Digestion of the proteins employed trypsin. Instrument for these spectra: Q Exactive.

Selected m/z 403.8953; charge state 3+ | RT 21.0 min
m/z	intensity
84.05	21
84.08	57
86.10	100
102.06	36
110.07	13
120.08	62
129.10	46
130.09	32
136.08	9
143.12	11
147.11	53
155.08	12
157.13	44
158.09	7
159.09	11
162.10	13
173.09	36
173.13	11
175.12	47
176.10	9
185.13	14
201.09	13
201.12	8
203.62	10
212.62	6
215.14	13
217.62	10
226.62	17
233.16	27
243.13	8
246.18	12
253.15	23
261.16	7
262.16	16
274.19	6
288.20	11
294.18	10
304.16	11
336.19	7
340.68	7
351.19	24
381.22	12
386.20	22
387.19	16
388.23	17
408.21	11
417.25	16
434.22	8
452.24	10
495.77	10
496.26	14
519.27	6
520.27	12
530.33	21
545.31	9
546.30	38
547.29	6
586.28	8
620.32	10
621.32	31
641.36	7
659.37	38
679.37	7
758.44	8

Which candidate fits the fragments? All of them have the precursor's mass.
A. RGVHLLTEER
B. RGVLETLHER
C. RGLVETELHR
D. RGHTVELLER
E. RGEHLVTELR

D - RGHTVELLER.

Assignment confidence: 0.99
Identified fragments: 84.05 imm(E-H2O); 86.10 imm(L/I); 102.06 imm(E); 110.07 imm(H); 158.09 y1-NH3; 175.12 y1; 176.10 b3^2; 217.62 b4-H2O^2; 226.62 b4^2; 304.16 y2; 340.68 b6^2; 351.19 b3; 417.25 y3; 452.24 b4; 530.33 y4; 641.36 y5-H2O; 659.37 y5; 758.44 y6